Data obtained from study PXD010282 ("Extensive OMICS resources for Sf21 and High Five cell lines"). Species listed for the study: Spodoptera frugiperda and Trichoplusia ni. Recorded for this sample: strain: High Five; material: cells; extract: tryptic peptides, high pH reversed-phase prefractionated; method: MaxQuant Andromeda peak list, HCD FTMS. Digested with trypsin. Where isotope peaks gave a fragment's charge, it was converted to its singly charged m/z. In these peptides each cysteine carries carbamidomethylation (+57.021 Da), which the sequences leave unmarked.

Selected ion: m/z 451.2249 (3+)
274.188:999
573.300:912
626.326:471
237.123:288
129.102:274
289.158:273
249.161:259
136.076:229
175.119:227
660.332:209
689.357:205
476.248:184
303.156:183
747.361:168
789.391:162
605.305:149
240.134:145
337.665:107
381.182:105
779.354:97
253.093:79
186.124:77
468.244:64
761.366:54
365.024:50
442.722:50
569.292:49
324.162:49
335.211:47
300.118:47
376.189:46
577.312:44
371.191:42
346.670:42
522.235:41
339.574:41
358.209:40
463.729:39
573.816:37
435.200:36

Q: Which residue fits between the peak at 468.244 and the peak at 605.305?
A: gap=137.061; residue=histidine (H); residue mass=137.059

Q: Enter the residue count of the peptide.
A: The peptide is 12 residues long.

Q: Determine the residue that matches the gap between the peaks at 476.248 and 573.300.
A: Measured gap 97.052 versus residue mass 97.053: a match to proline (P).

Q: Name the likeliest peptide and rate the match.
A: (-17.03)-QKLDHSSPSDVR
Posterior probability: 99%

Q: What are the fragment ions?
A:
m/z 175.119: y(1)
m/z 240.134: b(2)
m/z 253.093: int. DH
m/z 274.188: y(2)
m/z 300.118: int. PSD
m/z 303.156: b(5)^2
m/z 335.211: b(3)-18
m/z 337.665: b(6)-18^2
m/z 346.670: b(6)^2
m/z 381.182: b(7)-18^2
m/z 468.244: b(4)
m/z 476.248: y(4)
m/z 573.300: y(5)
m/z 577.312: a(5)
m/z 605.305: b(5)
m/z 660.332: y(6)
m/z 747.361: y(7)

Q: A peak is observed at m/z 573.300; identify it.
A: The ion y(5) accounts for m/z 573.300: the last 5 residues (PSDVR), charge 1+.

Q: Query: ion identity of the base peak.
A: m/z: 274.188 | Ion: y(2) | Description: the last 2 residues (VR), charge 1+

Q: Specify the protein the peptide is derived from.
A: Serine protease K12H4.7 (LOC113496074, A0A7E5VRR0, Trichoplusia ni), residues 52 to 63.